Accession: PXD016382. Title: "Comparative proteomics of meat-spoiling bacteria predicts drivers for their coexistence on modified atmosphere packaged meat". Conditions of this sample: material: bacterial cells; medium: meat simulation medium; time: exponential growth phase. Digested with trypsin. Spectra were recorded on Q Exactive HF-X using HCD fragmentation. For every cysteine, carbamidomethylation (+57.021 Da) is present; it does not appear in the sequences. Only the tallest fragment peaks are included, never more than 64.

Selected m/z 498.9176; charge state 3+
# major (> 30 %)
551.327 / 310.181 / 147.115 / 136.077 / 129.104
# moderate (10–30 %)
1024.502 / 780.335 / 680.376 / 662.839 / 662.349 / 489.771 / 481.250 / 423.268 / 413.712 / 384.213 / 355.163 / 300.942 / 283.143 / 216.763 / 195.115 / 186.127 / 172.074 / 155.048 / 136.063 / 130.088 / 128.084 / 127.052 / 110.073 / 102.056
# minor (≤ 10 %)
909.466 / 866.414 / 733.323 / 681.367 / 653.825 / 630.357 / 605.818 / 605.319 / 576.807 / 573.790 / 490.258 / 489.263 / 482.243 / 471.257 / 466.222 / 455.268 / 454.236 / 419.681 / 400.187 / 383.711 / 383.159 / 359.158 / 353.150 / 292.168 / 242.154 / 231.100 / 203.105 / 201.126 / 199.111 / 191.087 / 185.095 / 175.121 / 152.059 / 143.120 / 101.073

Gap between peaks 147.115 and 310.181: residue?
The gap amounts to 163.066; the matching residue is tyrosine (Y) at residue mass 163.063.

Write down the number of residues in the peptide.
Length: 14 residues.

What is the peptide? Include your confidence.
GNNGKDQTEGAIYK (prob. 0.99)

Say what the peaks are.
| m/z | ion |
|---|---|
| 101.073 | imm. Q |
| 102.056 | imm. E |
| 129.104 | y1-H2O |
| 130.088 | y1-NH3 |
| 136.077 | imm. Y |
| 147.115 | y1 |
| 155.048 | b2-NH3 |
| 172.074 | b2 |
| 242.154 | GAI internal |
| 292.168 | y2-H2O |
| 310.181 | y2 |
| 423.268 | y3 |
| 551.327 | y5 |
| 576.807 | y10^2+ |
| 605.319 | y11^2+ |
| 605.818 | y11^2+ isotope |
| 653.825 | y12-NH3^2+ |
| 680.376 | y6 |
| 1024.502 | y9 |

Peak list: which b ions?
b2.

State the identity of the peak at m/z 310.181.
At m/z 310.181: y2, corresponding to the last 2 residues (YK), charge 1+.